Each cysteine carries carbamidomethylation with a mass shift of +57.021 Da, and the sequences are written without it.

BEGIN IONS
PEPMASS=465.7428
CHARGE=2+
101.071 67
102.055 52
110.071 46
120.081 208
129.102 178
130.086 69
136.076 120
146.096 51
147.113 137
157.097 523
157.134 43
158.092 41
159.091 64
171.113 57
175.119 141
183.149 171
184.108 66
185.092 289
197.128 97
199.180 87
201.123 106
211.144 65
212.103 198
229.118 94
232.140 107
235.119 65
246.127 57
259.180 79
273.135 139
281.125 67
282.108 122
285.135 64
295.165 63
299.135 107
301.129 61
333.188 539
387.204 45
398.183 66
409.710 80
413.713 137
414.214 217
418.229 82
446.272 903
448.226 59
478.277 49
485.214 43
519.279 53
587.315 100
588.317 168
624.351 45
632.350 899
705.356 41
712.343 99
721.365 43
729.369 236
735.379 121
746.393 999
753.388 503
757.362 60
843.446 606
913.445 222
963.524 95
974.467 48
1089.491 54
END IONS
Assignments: a2 (157.097), y1-NH3 (158.092), immonium W (159.091), y1 (175.119), PN-CO internal (184.108), b2 (185.092), PN internal (212.103), y2 (232.140), NW-CO internal (273.135), b3-H2O (281.125), b3-NH3 (282.108), b3 (299.135), NW internal (301.129), y3 (333.188), PNW internal (398.183), y7-NH3++ (413.713), NWL internal (414.214), y4 (446.272), b4 (485.214), y5 (632.350), y6-NH3 (729.369), y6 (746.393), y7 (843.446)
Best hit: SPNWLTGR
Assignment confidence: 0.99
Modifications: none
Calculated mass: 929.4719 Da
Precursor mass error: -0.9 ppm
Cleavages seen: 7 of 7
Neutral mass: 929.471 Da

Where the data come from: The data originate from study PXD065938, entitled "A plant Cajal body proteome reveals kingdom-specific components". Species of origin: Nicotiana benthamiana. Conditions of this sample: material: leaf nuclear fractions and isolated Cajal bodies; extract: fluorescence-activated sorted nuclei and particles, crosslink reversed; method: label-free, Orbitrap Exploris 480, top20 HCD; pooled peak list. enzyme=trypsin. Note that fragments of known charge are reported as if singly charged.